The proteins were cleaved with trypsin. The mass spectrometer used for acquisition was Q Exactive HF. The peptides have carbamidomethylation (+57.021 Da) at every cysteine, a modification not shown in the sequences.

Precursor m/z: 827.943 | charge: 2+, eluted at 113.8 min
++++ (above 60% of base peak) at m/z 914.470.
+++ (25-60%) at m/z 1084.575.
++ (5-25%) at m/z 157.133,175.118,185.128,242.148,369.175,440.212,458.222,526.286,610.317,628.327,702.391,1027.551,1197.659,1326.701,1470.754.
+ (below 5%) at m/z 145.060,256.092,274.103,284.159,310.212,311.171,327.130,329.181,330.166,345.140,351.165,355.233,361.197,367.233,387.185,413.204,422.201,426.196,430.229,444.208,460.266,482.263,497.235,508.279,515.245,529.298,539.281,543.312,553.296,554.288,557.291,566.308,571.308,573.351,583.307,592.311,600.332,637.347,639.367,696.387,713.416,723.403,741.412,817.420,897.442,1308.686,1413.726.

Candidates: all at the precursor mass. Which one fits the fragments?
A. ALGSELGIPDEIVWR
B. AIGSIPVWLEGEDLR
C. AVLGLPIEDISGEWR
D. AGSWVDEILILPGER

ALGSELGIPDEIVWR, listed as A.

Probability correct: 99%
Matched peaks:
y1: 175.12
y2: 361.20
y3: 460.27
y4: 573.35
y5: 702.39
y6: 817.42
y7: 914.47
y8: 1027.55
y9: 1084.58
y10: 1197.66
y11: 1326.70
y12: 1413.73
y13: 1470.75
b2: 185.13
b3: 242.15
b4: 329.18
b5: 458.22
b6: 571.31
b7: 628.33
b8: 741.41
y7-NH3: 897.44
y11-H2O: 1308.69
b4-H2O: 311.17
b5-H2O: 440.21
b6-H2O: 553.30
b7-H2O: 610.32
b8-H2O: 723.40
a2: 157.13
a5: 430.23
a6: 543.31
a7: 600.33
a8: 713.42
GS internal: 145.06
GSE-H2O internal: 256.09
GSE internal: 274.10
SEL internal: 330.17
LGSE internal: 387.19